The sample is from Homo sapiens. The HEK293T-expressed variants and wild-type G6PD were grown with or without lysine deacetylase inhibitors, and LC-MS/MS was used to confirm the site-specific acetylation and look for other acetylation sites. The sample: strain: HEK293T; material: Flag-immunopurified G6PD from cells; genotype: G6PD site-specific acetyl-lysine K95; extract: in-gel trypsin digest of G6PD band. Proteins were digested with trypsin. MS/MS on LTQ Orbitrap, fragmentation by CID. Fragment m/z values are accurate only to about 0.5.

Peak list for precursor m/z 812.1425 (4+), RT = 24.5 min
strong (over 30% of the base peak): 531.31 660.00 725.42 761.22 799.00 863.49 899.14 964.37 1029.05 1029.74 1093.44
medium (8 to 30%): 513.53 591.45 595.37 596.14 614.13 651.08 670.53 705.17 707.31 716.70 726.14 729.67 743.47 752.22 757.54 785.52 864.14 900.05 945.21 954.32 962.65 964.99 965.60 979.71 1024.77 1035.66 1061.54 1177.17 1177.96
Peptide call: DVMQNHLLQM[Oxidation]LC[Propionamide]LVAMEKPASTNSDDVR, 65% or DVM[Oxidation]QNHLLQMLC[Propionamide]LVAMEKPASTNSDDVR, 20%
Positional isomers that this scan does not fully resolve.
Source protein: Glucose-6-phosphate 1-dehydrogenase (G6PD, P11413)
Species: Homo sapiens
Matched peaks under the best match: 591.45 y5, 595.37 y11^2, 614.13 b10^2, 660.00 y12^2, 670.53 b11^2, 705.17 y6, 707.31 b6-18, 725.42 b6 or y13^2, 757.54 b12^2, 761.22 y14^2, 863.49 b14^2, 899.14 b15^2, 954.32 y17^2, 964.37 y9, 1024.77 b27^3, 1029.05 b17^2, 1061.54 y10, 1093.44 b18^2, 1177.17 b20^2